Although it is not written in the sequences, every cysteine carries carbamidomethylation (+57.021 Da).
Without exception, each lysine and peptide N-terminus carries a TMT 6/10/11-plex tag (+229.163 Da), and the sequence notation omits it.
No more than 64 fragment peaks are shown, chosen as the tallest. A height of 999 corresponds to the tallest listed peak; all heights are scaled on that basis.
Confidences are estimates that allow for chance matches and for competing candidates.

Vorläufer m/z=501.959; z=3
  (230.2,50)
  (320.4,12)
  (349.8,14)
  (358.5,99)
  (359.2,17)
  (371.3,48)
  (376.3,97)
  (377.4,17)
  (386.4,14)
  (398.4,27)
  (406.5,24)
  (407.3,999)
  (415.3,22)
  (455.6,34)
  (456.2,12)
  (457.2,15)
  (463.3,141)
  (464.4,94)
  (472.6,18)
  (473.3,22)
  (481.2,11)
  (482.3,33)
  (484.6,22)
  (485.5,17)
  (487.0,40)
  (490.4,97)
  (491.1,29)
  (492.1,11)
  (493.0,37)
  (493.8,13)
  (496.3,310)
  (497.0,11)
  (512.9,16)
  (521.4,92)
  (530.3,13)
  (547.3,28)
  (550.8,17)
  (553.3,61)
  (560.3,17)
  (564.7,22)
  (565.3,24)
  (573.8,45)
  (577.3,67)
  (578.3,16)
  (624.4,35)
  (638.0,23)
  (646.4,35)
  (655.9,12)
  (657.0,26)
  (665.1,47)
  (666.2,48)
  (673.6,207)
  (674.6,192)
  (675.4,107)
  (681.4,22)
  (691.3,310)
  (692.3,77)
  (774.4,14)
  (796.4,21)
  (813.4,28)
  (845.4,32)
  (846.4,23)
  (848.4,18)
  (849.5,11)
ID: RLAAGDNNSK
Certainty: very high
Calculated mass: 1502.8571 Da; Share of listed intensity explained: 58%; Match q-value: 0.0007; From protein: Ras GTPase-activating-like protein IQGAP1 (Iqgap1, Q9JKF1); Location: 675-684; Organism: Mus musculus; Residues the ladder does not order: R1-D6
Fragment assignments: 358.5 a1 or y1-H2O; 376.3 y1; 377.4 y1 iso1; 407.3 b6++; 463.3 y2; 482.3 b2-NH3; 496.3 precursor-H2O+++; 521.4 b8++; 553.3 b3-NH3; 577.3 y3; 578.3 y3 iso1; 624.4 b4-NH3; 691.3 y4; 692.3 y4 iso1; 813.4 b6

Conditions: The sample originates from Mus musculus. Enzyme used for proteolysis: trypsin. MS2 spectra: CID, acquired on Orbitrap Fusion Lumos. Fragment masses are of low resolution, good to about 0.5 m/z.